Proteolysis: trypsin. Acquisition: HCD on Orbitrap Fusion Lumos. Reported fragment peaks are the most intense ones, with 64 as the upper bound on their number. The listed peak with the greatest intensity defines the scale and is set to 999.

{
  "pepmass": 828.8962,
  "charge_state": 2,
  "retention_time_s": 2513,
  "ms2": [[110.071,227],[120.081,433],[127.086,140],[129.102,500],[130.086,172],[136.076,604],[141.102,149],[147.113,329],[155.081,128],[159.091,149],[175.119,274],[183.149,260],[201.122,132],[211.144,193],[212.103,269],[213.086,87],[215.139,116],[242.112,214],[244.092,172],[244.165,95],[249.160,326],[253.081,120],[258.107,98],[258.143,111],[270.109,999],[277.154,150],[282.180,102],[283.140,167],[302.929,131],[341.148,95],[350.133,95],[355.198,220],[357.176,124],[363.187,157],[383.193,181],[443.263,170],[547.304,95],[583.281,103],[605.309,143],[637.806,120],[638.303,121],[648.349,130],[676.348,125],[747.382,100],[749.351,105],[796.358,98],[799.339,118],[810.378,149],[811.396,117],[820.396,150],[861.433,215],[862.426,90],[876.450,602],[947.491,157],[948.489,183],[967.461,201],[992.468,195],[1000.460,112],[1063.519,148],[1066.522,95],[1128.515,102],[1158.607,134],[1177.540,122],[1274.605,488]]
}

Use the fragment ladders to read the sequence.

A precursor at m/z 828.8962 with charge 2+ means a neutral mass of 1655.778 Da.

y ladder, read from the C-terminal end, beginning with water plus a proton (19.018):
y1 147.113: +128.095 = K
y3 363.187: +216.074 = possibly C + L/I, or D + T, or E + S
y5 605.309: +242.122 = possibly E + L/I, or K + N
y6 676.348: +71.039 = A
y7 747.382: +71.034 = A
y8 861.433: +114.051 = N
y9 992.468: +131.035 = M
y10 1063.519: +71.051 = A
y12 1274.605: +211.086 = possibly N + P
The whole peptide (MH+) lies 382.18 above the last y ion, matching a stretch of undetermined residues

b series from the N-terminal end, starting value H+ (1.007):
b(n) 155.081: +154.074 = possibly G + P
b(n) 270.109: +115.028 = D
b(n) 383.193: +113.084 = L/I
b(n) 796.358: +413.165 = a stretch of undetermined residues

These singly charged ions give only part of the sequence: (154.074 Da)DL(211.086 Da)AMNAA(242.122 Da)(216.074 Da)K. L is written for L/I.

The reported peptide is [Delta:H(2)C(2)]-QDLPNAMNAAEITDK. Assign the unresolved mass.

The gap of 154.074 is [Delta:H(2)C(2)]-Q, calculated 154.074.
The gap of 211.086 is PN, calculated 211.096.
The gap of 242.122 is EI, calculated 242.127.
The gap of 216.074 is TD, calculated 216.075.
The whole peptide comes to 1655.782 Da, against 1655.778 measured.

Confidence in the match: probable
Interpreted peaks: 270.109 = b2, 129.102 = y1-18, 1274.605 = y12, 147.113 = y1, 355.198 = a3, 861.433 = y8, 242.112 = a2, 992.468 = y9, 383.193 = b3, 130.086 = y1-17, 283.140 = int PNA, 363.187 = y3, 820.396 = parent-17^2, 1063.519 = y10, 605.309 = y5, 127.086 = a1, 155.081 = b1, 676.348 = y6, 1177.540 = y11, 638.303 = y12^2 M+1, 637.806 = y12^2, 253.081 = b2-17, 747.382 = y7, 796.358 = b7